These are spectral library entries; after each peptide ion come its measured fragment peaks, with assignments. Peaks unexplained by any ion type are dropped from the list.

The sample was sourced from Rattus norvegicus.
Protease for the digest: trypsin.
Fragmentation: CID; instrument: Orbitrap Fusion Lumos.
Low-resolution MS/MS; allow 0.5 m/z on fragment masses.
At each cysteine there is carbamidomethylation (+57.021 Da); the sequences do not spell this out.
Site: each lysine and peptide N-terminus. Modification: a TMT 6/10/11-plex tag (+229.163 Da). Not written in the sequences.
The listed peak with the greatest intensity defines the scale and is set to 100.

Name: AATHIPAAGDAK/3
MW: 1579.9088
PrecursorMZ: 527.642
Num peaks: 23
305.7 15 b4(2+)
362.3 12 b5(2+)
376.3 4 y1
429.8 100 y7(2+)
446.4 8 b7(2+)
473.3 2 b3
481.9 12 b8(2+)
486.4 7 y8(2+)
510.2 6 b9(2+)
521.6 6 p-H2O(3+)
562.3 4 y3
567.9 7 b10(2+)
603.4 4 b11(2+)
610.3 13 b4
611.4 2 b4 isotope
619.4 10 y4
620.4 2 y4 isotope
690.4 7 y5
691.3 2 y5 isotope
723.4 48 b5
724.4 10 b5 isotope
858.5 16 y7
859.4 4 y7 isotope
P(correct): 99%